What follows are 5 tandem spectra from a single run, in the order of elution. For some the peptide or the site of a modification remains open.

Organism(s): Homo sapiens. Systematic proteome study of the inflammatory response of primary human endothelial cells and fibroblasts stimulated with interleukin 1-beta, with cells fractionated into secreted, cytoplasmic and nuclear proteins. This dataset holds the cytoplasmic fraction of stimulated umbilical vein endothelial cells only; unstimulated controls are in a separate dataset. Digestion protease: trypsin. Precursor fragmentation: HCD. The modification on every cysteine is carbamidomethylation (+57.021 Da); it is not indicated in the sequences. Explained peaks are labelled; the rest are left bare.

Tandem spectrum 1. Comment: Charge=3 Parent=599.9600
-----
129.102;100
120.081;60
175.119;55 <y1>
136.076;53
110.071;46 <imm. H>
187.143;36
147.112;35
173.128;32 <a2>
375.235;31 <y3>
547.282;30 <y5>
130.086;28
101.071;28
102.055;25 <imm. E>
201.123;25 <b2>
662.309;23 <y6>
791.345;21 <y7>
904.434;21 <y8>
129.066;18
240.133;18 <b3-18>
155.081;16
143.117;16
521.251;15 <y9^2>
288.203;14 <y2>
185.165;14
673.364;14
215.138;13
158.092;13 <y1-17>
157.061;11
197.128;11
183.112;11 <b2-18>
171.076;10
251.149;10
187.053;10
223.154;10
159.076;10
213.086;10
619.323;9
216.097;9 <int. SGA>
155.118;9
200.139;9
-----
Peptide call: LSGAQ(+0.98)ADLHIEDGDSIR
ID confidence: strong, 90%
Also possible: LSGAQADLHIEDGDSIR picked at isotope +1 - very weak, 10%
Modifications: deamidation on Q5
Chemical formula: C74H120N22O30
Calculated mass: 1796.8541 Da
Share of listed intensity explained: 42%
Cleavages seen: 9 of 16
Neutral mass: 1796.858 Da

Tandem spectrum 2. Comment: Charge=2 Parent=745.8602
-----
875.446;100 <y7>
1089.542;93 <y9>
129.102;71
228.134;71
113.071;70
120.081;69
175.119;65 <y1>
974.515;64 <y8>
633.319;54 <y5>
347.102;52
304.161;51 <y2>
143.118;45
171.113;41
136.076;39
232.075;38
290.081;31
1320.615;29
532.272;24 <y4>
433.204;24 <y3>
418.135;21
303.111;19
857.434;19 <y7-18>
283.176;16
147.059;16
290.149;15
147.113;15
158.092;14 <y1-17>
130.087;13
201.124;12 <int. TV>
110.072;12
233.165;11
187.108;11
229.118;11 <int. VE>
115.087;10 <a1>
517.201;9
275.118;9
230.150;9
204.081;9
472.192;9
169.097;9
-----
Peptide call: (+43.01)-VAGMDVELTVEER
ID confidence: very strong, 99%
Also possible: -
Modifications: carbamylation on the N-terminus
Chemical formula: C61H103N17O24S
Calculated mass: 1489.7083 Da
Share of listed intensity explained: 42%
Cleavages seen: 8 of 12
Neutral mass: 1489.706 Da

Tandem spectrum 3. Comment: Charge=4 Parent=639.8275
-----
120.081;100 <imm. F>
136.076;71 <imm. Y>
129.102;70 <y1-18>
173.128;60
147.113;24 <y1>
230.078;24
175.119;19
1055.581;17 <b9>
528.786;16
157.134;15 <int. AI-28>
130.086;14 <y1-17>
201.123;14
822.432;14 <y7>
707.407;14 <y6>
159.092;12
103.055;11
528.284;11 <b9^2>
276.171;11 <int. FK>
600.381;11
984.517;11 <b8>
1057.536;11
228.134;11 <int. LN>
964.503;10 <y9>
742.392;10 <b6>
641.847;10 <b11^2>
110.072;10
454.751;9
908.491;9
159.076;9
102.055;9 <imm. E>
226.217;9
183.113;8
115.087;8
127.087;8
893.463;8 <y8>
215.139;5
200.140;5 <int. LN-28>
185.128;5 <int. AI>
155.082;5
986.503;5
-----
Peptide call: FPNRLNLEAINYM(+15.99)AADGDFKIK
ID confidence: strong, 90%
Also possible: -
Modifications: oxidation on M13
Chemical formula: C115H178N30O34S
Calculated mass: 2555.2842 Da
Share of listed intensity explained: 63%
Cleavages seen: 9 of 21
Neutral mass: 2555.281 Da

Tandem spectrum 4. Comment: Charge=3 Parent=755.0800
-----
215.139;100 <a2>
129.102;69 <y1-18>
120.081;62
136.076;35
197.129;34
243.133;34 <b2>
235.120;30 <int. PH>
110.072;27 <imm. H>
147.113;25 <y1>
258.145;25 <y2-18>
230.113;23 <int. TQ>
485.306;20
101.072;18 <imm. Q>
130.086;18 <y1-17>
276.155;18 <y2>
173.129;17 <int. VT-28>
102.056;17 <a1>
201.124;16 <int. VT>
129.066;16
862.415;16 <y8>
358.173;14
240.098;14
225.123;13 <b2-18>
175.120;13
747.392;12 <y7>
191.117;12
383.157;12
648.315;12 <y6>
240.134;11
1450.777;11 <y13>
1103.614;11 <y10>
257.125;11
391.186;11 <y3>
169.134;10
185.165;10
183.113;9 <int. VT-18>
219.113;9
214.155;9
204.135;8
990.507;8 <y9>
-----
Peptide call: ELVTQQ(+0.98)LPHLLKDVGSLDEK
ID confidence: very weak, 35%
Also possible: ELVTQ(+0.98)QLPHLLKDVGSLDEK - very weak, 30%; ELVTQQLPHLLKDVGSLDEK picked at isotope +1 - very weak, 30%
Neutral mass: 2262.218 Da

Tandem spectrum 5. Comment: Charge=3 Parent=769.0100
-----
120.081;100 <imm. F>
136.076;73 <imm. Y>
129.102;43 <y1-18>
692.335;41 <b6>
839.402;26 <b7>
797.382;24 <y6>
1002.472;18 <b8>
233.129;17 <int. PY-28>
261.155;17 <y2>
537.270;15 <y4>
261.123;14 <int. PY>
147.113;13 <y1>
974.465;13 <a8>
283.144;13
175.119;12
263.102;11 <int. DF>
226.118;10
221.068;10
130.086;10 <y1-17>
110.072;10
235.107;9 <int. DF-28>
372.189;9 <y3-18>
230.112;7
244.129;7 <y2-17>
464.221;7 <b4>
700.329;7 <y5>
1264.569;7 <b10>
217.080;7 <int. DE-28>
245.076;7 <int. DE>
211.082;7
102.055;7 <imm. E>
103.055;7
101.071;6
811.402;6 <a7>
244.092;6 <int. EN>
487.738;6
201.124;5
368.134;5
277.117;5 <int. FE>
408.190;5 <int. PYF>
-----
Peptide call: SGYRIDFYFDEN(+0.98)PYFENK
ID confidence: moderate, 75%
Also possible: SGYRIDFYFDENPYFENK picked at isotope +1 - very weak, 20%
Neutral mass: 2304.008 Da